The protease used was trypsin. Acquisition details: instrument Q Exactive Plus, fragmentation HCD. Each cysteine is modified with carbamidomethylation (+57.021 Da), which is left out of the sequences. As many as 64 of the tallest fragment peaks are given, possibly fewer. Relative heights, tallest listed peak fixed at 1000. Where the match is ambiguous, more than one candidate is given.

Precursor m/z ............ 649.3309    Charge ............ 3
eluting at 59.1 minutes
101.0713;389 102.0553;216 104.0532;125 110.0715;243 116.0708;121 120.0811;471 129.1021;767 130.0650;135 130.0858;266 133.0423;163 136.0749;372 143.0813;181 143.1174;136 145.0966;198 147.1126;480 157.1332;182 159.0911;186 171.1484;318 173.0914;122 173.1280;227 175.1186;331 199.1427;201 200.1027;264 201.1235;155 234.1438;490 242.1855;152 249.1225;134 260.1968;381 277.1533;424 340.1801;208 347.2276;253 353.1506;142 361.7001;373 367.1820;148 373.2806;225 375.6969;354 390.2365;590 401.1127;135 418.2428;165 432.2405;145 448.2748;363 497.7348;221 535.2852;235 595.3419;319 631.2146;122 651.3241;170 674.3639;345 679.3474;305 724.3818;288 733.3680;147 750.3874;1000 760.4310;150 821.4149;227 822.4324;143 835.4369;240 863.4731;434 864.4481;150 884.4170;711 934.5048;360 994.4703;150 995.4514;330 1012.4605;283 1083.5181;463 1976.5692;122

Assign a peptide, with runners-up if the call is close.
VVSHQQALAQCEFTLSK [0.99]

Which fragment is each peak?
y1 147.11, y2 234.14, y3 347.23, y4 448.27, y5 595.34, y6 724.38, y7 884.42, y8 1012.46, y9 1083.52, b2 199.14, b6 679.35, b6^2 340.18, b7 750.39, b7^2 375.70, b8 863.47, b8^2 432.24, b9 934.50, y1-H2O 129.10, y1-NH3 130.09, y8-H2O 994.47, y8-NH3 995.45, y8-H2O^2 497.73, b7-NH3 733.37, b7-NH3^2 367.18, a2 171.15, internal LS-CO 173.13, internal QA 200.10, internal LS 201.12, internal FT 249.12, imm. Q 101.07, imm. E 102.06, imm. H 110.07, imm. F 120.08, imm. C(cam) 133.04

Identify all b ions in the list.
b2, b6, b7, b8 and b9.

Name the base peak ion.
The peak at m/z 750.3874 comes from b7, that is, the first 7 residues (VVSHQQA), charge 1+.